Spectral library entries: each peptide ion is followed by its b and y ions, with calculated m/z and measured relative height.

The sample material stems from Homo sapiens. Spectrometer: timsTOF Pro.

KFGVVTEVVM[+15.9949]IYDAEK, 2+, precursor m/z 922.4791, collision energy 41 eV
{276.1707, 906} b2 | {333.1921, 706} b3 | {347.1925, 1000} y3 |
{432.2605, 859} b4 | {462.2195, 529} y4 | {531.3289, 282} b5 |
{625.2828, 388} y5 | {632.3766, 694} b6 | {761.4192, 588} b7 |
{860.4876, 306} b8 | {885.4022, 682} y7 | {959.5560, 565} b9 |
{984.4706, 529} y8 | {1083.5391, 529} y9 | {1106.5914, 318} b10 |
{1212.5817, 318} y10 | {1219.6755, 306} b11 | {1313.6294, 694} y11 |
{1412.6978, 388} y12 | {1568.7876, 624} y14 | {1568.8029, 141} b14

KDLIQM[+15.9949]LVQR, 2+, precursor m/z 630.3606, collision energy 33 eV
{244.1292, 521} b2 | {303.1775, 222} y2 | {357.2133, 1000} b3 |
{402.2459, 443} y3 | {470.2973, 653} b4 | {515.3300, 467} y4 |
{598.3559, 982} b5 | {662.3654, 862} y5 | {745.3913, 383} b6 |
{790.4240, 671} y6 | {858.4753, 395} b7 | {903.5081, 617} y7 |
{957.5438, 168} b8 | {1016.5921, 234} y8 | {1085.6023, 60} b9 |
{1131.6190, 485} y9

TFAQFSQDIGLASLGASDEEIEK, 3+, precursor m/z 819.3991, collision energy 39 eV
{389.2395, 168} y3 | {448.2191, 168} b4 | {518.2820, 322} y4 |
{545.7668, 1000} y10++ | {595.2875, 168} b5 | {647.3246, 302} y5 |
{762.3516, 436} y6 | {810.3781, 389} b7 | {849.3836, 369} y7 |
{920.4207, 275} y8 | {925.4050, 315} b8 | {977.4422, 483} y9 |
{1038.4891, 174} b9 | {1095.5105, 74} b10 | {1177.5582, 74} y11 |
{1248.5955, 255} y12

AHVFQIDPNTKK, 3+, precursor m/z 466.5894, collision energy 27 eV
{209.1033, 304} b2 | {275.2078, 228} y2 | {294.1792, 734} y5++ |
{308.1717, 475} b3 | {376.2554, 285} y3 | {406.2085, 728} b7++ |
{455.2401, 544} b4 | {472.2640, 513} y8++ | {490.2984, 437} y4 |
{583.2987, 1000} b5 | {587.3511, 722} y5 | {702.3781, 367} y6 |
{811.4097, 146} b7 | {815.4622, 272} y7

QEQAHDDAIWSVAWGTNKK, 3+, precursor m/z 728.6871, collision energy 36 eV
{258.1085, 400} b2 | {275.2078, 349} y2 | {367.2032, 251} y6++ |
{386.1670, 113} b3 | {389.2507, 528} y3 | {402.7218, 426} y7++ |
{412.6621, 246} b7++ | {448.1807, 610} b8++ | {452.2560, 344} y8++ |
{490.2984, 231} y4 | {495.7720, 364} y9++ | {504.7227, 533} b9++ |
{547.3198, 754} y5 | {588.8116, 282} y10++ | {594.2631, 123} b5 |
{597.7623, 1000} b10++ | {641.2784, 231} b11++ | {690.8126, 282} b12++ |
{709.2900, 128} b6 | {733.3992, 656} y6 | {795.8992, 251} y14++ |
{804.4363, 713} y7 | {824.3170, 210} b7 | {864.4286, 195} y15++ |
{895.3541, 159} b8 | {898.4053, 77} b16++ | {899.9472, 144} y16++ |
{903.5047, 354} y8 | {955.4268, 62} b17++ | {963.9765, 354} y17++ |
{990.5367, 487} y9 | {1008.4381, 420} b9 | {1019.4743, 446} b18++ |
{1028.4978, 118} y18++ | {1176.6160, 113} y10 | {1289.7001, 118} y11 |
{1360.7372, 292} y12 | {1451.6550, 190} b13

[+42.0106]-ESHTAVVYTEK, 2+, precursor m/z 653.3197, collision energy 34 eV
{259.0925, 625} b2 | {276.1554, 1000} y2 | {377.2031, 818} y3 |
{497.1991, 682} b4 | {540.2664, 841} y4 | {568.2361, 932} b5 |
{639.3348, 170} y5 | {667.3046, 750} b6 | {738.4033, 523} y6 |
{766.3730, 557} b7 | {809.4404, 670} y7 | {910.4880, 432} y8 |
{929.4363, 273} b8 | {1047.5470, 318} y9